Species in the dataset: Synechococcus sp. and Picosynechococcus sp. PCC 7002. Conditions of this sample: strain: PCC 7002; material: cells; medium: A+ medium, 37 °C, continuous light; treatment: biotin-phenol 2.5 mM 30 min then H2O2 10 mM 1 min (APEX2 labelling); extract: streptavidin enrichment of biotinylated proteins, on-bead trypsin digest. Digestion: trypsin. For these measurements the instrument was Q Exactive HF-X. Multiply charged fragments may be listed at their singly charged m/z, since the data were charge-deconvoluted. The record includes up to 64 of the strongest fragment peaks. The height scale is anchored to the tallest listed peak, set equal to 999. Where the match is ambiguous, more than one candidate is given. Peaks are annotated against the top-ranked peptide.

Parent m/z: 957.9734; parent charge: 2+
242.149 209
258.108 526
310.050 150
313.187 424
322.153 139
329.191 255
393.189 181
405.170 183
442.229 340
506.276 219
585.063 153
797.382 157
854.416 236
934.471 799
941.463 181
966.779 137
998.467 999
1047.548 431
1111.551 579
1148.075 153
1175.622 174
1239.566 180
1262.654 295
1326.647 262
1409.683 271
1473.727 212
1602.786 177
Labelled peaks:
- 1326.647: y12
- 1473.727: y13 +F
- 313.187: b3 +AIQ
- 442.229: b4 +E
- 941.463: b9-NH3
Proposed sequence: AIQEFAQLGSGYQLAM(+31.99)R (0.35)
Neutral mass: 1913.932 Da